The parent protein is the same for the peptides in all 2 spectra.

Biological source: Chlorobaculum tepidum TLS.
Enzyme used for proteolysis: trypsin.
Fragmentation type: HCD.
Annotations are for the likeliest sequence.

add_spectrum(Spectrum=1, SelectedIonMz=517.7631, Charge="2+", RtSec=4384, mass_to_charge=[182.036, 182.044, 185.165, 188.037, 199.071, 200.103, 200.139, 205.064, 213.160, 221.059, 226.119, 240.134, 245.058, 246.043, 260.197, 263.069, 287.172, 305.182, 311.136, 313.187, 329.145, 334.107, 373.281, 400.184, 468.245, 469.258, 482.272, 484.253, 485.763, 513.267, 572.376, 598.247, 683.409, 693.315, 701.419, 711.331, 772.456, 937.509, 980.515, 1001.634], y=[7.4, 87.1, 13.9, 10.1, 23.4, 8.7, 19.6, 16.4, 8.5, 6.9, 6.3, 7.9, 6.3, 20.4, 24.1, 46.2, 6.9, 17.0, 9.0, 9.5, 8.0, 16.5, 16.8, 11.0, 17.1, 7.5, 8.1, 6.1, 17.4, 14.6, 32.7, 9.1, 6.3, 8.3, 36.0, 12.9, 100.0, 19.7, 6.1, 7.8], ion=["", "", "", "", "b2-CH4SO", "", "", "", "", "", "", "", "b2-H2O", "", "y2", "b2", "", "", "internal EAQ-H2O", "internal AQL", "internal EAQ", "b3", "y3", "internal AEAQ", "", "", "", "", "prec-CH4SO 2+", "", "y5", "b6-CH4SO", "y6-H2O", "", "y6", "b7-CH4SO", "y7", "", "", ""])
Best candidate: DM[Oxidation]AEAQLLK 0.99

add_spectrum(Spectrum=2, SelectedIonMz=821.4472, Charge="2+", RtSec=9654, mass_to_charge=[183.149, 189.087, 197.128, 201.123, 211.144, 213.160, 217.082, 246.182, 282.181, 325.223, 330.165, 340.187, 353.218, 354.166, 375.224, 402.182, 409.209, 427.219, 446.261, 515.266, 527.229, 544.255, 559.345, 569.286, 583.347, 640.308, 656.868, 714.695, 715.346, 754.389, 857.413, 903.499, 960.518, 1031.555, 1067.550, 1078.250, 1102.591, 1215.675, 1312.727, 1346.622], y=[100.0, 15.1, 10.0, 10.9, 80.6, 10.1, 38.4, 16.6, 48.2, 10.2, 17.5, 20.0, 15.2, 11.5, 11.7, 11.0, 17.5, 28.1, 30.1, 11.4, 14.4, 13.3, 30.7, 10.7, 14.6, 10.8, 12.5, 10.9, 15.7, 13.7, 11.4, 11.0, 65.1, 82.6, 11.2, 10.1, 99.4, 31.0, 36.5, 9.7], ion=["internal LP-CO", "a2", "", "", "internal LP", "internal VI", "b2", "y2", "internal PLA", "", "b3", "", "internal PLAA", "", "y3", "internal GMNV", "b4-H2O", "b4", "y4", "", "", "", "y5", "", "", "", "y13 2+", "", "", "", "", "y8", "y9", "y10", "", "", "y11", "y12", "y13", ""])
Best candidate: TDLPLAAGMNVIAEVK 0.99

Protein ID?
Multidrug resistance protein A (emrA, Q8KG63).

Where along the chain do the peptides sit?
DMAEAQLLK (105-113), TDLPLAAGMNVIAEVK (313-328).

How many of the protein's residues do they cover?
The coverage comes to 25 of 330 residues, or 8%.